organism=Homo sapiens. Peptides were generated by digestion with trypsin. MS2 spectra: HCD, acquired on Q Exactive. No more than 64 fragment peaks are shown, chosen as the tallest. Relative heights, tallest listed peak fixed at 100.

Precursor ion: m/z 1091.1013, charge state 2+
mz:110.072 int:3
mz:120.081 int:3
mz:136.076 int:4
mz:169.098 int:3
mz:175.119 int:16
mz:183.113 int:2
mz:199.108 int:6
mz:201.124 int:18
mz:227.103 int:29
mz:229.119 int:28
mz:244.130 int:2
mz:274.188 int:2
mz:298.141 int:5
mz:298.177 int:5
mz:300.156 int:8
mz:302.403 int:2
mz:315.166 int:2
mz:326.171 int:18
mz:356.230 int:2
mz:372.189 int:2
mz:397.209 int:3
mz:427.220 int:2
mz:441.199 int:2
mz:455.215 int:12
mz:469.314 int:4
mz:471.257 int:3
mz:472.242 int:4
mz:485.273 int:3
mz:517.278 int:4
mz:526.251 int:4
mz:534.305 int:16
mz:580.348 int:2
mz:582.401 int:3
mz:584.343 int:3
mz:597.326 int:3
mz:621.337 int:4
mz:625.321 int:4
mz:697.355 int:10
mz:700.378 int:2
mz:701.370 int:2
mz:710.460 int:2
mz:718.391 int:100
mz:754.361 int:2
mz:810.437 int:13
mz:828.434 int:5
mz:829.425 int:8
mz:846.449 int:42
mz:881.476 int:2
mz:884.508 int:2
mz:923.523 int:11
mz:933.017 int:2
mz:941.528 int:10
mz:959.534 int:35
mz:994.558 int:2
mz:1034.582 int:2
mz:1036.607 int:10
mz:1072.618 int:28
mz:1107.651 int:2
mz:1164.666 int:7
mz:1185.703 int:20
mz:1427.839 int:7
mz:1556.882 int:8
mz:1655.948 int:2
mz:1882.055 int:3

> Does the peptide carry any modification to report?
Yes, specifically a diglycine remnant of ubiquitin on K8.

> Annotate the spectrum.
175.119 y1 +R | 274.188 y2 +V | 534.305 y4 +PY | 621.337 y5 +S | 718.391 y6 +P | 846.449 y7 +Q | 959.534 y8 +L | 1072.618 y9 +L | 1185.703 y10 +L | 1427.839 y11 +K(+114.04) | 1556.882 y12 +E | 1655.948 y13 +V | 1882.055 y15 +PE | 941.528 y15(2+) | 229.119 b2 +DL | 300.156 b3 +A | 397.209 b4 +P | 526.251 b5 +E | 625.321 b6 +V | 754.361 b7 +E | 517.278 y4-17 | 700.378 y6-18 | 701.370 y6-17 | 828.434 y7-18 | 829.425 y7-17 | 933.017 y15-17(2+) | 201.124 a2 | 597.326 a6 | 169.098 internal AP | 199.108 internal PE-28 | 227.103 internal PE | 298.141 internal APE | 326.171 internal PEV | 356.230 internal K(+114.04)L | 372.189 internal EK(+114.04) | 455.215 internal PEVE | 469.314 internal K(+114.04)LL | 471.257 internal VEK(+114.04) | 485.273 internal EK(+114.04)L | 582.401 internal K(+114.04)LLL | 584.343 internal VEK(+114.04)L | 697.355 internal PEVEK(+114.04) | 810.437 internal PEVEK(+114.04)L | 136.076 Imm-Y

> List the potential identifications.
DLAPEVEK(+114.04)LLLQPSPYVR
Chance of being right: 99%
Alternative assignments: n/a

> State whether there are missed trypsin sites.
None present.

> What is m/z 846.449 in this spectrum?
m/z 846.449, ion y7, the last 7 residues (QPSPYVR), charge 1+.

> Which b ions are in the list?
b2, b3, b4, b5, b6 and b7.

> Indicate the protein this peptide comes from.
AP-1 complex subunit gamma-like 2 (AP1G2, O75843), residues 138 to 155.